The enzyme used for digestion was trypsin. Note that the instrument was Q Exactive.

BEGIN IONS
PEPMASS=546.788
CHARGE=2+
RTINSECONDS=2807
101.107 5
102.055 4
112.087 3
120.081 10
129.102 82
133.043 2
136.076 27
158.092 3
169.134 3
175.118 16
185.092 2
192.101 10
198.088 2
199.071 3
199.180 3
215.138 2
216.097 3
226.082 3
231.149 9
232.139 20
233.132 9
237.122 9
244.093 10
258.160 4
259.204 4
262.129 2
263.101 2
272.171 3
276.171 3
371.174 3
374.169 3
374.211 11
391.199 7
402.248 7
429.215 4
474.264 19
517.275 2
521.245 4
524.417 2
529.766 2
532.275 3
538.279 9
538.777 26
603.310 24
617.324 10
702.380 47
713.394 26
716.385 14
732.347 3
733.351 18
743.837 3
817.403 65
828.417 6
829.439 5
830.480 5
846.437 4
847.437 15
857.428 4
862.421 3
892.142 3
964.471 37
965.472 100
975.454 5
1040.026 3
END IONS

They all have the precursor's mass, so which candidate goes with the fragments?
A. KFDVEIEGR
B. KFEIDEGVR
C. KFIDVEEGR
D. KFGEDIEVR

The answer is A. Matched b and y ions by option: 9 for A, 4 for B, 5 for C and 4 for D.

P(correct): 0.99
Ions assigned: y_1 175.118; y_2 232.139; y_4 474.264; y_5 603.310; y_6 702.380; y_7 817.403; y_8 964.471; b_2 276.171; b_3 391.199; y_1-NH3 158.092; b_2-H2O 258.160; b_3-NH3 374.169; b_4-NH3++ 237.122; a_1 101.107; parent-NH3++ 538.279; E immonium 102.055; R-NH3 immonium 112.087; F immonium 120.081
Probable second peptide in the scan: YTDPVDINR (2+, m/z 546.77): y_3 402.248; y_4 517.275; y_6 713.394; y_7 828.417